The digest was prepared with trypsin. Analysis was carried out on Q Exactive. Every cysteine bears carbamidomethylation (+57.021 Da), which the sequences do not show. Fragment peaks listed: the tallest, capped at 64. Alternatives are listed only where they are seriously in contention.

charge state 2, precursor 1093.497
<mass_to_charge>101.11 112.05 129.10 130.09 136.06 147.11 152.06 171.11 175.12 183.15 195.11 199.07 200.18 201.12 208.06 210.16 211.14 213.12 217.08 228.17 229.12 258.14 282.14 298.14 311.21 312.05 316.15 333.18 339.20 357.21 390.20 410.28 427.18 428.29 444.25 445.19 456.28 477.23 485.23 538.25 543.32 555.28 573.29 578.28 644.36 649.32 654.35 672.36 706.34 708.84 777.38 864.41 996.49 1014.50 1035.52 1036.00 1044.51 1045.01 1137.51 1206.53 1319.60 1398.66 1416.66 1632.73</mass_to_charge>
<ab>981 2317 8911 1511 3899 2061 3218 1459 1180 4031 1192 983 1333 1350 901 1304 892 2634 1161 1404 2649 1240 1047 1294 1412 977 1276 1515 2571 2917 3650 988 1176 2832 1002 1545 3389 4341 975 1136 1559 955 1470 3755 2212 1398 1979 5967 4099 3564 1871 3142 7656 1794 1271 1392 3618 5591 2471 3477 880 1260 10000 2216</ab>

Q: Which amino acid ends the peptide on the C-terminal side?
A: K (lysine).

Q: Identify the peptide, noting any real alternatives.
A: KVEVSEPLS[+79.9663]GSESAGATSGGEK
Confidence: good

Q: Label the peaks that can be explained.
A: {"1416.66": "y16-H3PO4", "129.10": "y1-H2O", "672.36": "b6", "1045.01": "parent-H3PO4++ iso1", "477.23": "y5", "706.34": "y8", "578.28": "y6", "390.20": "y4", "1044.51": "parent-H3PO4++", "708.84": "y16-H3PO4++", "1206.53": "y14-H3PO4", "456.28": "b4", "864.41": "y10", "357.21": "b3", "428.29": "a4", "229.12": "VE internal", "339.20": "b3-H2O", "1137.51": "y13", "1632.73": "y18-H3PO4", "644.36": "a6", "147.11": "y1", "654.35": "b6-H2O", "777.38": "y9", "543.32": "b5", "445.19": "EVSE internal", "333.18": "y3", "130.09": "y1-NH3", "228.17": "b2", "649.32": "y7", "201.12": "VE-CO internal", "200.18": "a2", "210.16": "b2-H2O", "316.15": "y3-NH3", "258.14": "y2-H2O", "217.08": "SE internal", "199.07": "SE-H2O internal", "101.11": "a1", "211.14": "b2-NH3", "1319.60": "y15-H3PO4"}

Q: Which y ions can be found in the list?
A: y1, y3, y4, y5, y6, y7, y8, y9, y10 and y13.

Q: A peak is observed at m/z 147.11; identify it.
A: The peak at m/z 147.11 is assigned to y1, which represents the last residue (K), charge 1+.

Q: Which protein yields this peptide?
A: Signal sequence receptor alpha chain (NCU01146, Q1K756), residues 217 to 238.